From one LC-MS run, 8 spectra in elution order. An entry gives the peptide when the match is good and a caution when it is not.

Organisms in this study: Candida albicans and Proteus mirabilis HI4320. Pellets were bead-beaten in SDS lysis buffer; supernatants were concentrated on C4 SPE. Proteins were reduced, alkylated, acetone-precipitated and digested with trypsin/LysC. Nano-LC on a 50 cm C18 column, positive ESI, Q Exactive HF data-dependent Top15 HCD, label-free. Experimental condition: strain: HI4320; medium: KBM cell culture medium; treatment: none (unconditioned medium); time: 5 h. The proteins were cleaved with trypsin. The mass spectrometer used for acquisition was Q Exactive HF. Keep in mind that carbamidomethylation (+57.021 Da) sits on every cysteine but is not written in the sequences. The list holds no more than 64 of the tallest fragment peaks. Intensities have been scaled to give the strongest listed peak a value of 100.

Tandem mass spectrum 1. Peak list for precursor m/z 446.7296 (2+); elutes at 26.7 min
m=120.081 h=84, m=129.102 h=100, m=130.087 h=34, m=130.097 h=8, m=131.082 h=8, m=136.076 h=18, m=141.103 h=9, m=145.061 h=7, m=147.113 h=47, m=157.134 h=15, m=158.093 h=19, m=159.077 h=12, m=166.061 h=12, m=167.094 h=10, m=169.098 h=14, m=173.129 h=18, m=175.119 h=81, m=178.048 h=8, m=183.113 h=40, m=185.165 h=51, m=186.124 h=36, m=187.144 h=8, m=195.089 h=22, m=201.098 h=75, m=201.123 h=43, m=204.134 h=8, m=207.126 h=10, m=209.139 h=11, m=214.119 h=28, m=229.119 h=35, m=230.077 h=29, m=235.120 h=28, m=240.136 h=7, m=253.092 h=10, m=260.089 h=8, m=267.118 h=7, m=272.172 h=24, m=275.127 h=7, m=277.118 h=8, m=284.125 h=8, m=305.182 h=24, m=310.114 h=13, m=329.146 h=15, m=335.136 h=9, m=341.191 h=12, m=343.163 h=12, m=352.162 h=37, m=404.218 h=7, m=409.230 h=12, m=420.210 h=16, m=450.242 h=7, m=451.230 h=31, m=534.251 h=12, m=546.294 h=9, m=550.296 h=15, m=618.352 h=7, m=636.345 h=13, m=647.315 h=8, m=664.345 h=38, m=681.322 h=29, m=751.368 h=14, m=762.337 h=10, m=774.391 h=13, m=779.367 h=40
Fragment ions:
  175.119 y1 +R
  451.230 y3 +EF
  664.345 y5 +VN
  779.367 y6 +D
  229.119 b2 +LD
  158.093 y1-NH3
  647.315 y5-NH3
  762.337 y6-NH3
  201.123 a2
  329.146 int DVN
  343.163 int VNE
  120.081 Imm-F
Putative peptide: LDVNEFR (35%)

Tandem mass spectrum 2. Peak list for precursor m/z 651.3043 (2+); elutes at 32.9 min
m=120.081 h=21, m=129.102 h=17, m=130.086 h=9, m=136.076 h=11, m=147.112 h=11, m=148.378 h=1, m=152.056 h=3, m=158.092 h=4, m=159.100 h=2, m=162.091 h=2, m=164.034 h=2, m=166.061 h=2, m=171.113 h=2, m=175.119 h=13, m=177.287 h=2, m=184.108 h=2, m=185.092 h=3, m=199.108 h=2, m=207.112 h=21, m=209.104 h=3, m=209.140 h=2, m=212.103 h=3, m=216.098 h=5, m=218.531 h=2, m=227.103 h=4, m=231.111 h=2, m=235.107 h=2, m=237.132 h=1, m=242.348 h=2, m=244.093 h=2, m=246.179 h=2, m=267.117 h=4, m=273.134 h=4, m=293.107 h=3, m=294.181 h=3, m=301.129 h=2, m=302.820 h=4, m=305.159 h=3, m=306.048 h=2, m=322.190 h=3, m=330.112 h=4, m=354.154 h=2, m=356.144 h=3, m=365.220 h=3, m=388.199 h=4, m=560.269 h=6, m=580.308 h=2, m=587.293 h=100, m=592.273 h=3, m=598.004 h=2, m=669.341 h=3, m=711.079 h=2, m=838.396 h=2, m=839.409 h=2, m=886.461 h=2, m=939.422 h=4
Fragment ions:
  147.112 y1 +K
  294.181 y2 +F
  365.220 y3 +A
  838.396 y7
  235.107 b2 +SF
  129.102 y1-H2O
  130.086 y1-NH3
  207.112 a2
  120.081 Imm-F
Putative peptide: SFQTSQEEAFK (70%)

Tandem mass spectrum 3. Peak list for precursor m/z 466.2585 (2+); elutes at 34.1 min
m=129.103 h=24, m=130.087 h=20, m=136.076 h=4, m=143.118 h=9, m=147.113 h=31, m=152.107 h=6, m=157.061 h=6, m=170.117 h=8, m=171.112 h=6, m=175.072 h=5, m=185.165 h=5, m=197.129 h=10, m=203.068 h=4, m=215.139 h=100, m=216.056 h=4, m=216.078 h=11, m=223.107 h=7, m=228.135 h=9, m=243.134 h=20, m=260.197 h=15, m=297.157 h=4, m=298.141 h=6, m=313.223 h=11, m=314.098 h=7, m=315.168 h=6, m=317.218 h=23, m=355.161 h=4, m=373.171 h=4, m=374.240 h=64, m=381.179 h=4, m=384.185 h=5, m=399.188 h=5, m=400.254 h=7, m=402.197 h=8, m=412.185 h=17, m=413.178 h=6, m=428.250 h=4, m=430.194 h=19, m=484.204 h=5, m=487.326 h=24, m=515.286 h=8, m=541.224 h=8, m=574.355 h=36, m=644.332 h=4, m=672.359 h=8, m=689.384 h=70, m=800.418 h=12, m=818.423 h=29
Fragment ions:
  147.113 y1 +K
  374.240 y3 +QV
  487.326 y4 +L
  818.423 y7 +TDD
  215.139 b2 +IT
  129.103 y1-H2O
  130.087 y1-NH3
  800.418 y7-H2O
  197.129 b2-H2O
  228.135 int QV
Putative peptide: ITDDLQVK (80%)

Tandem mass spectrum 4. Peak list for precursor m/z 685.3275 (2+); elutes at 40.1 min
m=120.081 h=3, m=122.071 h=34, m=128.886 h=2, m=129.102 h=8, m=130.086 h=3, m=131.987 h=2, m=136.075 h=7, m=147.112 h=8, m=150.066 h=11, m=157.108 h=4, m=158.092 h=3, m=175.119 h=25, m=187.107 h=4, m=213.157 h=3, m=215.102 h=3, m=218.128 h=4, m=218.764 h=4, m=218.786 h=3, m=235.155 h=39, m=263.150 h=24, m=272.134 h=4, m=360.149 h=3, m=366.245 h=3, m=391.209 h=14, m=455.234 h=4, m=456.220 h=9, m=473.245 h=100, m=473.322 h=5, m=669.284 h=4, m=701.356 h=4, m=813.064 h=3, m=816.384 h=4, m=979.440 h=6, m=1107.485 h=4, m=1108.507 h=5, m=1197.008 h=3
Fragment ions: nothing assigned
Putative peptide: no peptide assigned

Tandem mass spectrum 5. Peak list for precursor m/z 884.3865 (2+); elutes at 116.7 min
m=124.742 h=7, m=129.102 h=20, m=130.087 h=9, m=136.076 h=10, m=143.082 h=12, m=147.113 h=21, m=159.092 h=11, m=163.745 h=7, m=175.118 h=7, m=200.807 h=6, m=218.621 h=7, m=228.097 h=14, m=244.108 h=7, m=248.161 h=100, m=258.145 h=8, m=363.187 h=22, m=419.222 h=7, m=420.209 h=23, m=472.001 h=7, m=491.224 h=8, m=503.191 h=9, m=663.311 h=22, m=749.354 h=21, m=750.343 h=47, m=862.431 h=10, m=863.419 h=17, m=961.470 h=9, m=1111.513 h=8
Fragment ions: nothing assigned
Putative peptide: none found

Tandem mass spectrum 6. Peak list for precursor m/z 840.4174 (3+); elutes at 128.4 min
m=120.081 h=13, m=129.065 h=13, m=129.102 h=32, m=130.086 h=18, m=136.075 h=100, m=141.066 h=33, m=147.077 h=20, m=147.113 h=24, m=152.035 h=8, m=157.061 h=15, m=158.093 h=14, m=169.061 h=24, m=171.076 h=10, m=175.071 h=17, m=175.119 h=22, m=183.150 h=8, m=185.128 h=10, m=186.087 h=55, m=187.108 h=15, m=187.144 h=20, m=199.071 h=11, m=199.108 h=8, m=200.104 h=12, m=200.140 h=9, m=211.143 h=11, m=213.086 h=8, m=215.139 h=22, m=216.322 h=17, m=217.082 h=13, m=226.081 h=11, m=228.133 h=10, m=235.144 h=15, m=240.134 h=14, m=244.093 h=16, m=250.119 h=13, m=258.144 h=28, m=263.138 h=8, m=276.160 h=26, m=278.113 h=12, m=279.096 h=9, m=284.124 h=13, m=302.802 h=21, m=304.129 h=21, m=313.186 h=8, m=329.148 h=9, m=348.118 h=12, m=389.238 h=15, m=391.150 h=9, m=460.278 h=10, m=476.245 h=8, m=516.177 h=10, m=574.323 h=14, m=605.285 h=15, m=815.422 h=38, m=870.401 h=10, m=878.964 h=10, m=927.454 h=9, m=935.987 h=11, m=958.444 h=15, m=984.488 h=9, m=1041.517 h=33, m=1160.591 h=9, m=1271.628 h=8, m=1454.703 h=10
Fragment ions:
  147.113 y1 +K
  276.160 y2 +E
  389.238 y3 +L
  460.278 y4 +A
  574.323 y5 +N
  186.087 b2 +AN
  129.102 y1-H2O
  130.086 y1-NH3
  258.144 y2-H2O
  169.061 b2-NH3
  158.093 a2
  228.133 int VAG
  313.186 int LAQ
  329.148 int AQE
  136.075 Imm-Y
Putative peptide: ANYDSVLAQEVAGRNELDNALEK (90%)

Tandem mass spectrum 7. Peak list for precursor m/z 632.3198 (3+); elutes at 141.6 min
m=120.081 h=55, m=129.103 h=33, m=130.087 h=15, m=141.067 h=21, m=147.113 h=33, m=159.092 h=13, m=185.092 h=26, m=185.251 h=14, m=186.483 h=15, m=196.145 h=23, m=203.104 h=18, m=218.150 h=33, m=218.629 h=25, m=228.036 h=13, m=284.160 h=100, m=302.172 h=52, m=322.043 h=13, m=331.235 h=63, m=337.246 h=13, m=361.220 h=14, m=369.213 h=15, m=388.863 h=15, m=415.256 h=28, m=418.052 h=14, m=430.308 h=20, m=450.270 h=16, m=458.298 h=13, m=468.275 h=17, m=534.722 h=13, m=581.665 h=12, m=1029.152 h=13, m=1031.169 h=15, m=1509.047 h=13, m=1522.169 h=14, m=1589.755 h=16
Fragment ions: nothing assigned
Putative peptide: not identified

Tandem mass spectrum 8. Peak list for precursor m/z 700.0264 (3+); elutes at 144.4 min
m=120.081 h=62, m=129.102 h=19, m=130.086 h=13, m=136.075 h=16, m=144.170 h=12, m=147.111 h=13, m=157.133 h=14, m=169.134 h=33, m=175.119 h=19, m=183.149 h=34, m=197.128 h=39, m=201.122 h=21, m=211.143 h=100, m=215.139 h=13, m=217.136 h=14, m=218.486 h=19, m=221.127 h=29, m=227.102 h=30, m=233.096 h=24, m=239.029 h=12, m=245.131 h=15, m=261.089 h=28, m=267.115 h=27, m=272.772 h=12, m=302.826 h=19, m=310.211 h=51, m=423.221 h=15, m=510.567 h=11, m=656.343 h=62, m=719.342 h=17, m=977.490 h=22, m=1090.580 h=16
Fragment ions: nothing assigned
Putative peptide: unassigned